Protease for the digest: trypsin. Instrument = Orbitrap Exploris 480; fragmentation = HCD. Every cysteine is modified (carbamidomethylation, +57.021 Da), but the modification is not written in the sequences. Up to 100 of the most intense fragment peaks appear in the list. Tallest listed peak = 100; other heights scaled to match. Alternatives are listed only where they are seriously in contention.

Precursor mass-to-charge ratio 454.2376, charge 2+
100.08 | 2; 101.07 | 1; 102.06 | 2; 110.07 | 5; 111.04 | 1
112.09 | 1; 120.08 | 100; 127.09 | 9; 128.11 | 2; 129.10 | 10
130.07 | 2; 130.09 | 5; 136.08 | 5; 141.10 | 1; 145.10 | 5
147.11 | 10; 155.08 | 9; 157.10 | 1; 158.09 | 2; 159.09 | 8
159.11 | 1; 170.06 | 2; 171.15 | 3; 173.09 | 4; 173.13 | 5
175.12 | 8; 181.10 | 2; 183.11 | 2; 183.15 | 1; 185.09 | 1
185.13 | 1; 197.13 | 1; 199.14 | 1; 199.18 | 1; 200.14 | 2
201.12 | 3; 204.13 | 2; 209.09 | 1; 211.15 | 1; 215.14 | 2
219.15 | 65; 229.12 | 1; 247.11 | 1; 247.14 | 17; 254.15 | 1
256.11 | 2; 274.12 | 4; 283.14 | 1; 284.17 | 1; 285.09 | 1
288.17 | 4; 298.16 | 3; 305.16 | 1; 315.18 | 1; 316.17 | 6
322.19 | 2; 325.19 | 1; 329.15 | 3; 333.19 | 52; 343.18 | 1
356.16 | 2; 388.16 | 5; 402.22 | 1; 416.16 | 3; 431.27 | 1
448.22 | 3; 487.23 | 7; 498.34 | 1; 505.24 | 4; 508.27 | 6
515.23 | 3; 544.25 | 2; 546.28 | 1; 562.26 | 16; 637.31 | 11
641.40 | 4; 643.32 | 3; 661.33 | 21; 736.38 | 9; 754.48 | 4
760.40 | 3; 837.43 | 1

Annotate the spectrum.
120.08 (F immonium), 219.15 (a2), 333.19 (y2), 661.33 (y6), 247.14 (b2), 562.26 (y5), 129.10 (y1-H2O), 147.11 (y1), 159.09 (W immonium), 487.23 (y4-H2O), 316.17 (y2-NH3), 130.09 (y1-NH3), 505.24 (y4), 329.15 (int VGGN(+0.98)), 448.22 (y3), 171.15 (int VV-CO), 760.40 (y7), 416.16 (int GGN(+0.98)W), 157.10 (int VG), 315.18 (y2-H2O), 199.14 (int VV)

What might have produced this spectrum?
1. FVVGGN(+0.98)WK - 99%

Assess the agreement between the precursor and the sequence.
Expected m/z 454.2373; deviation +0.8 ppm.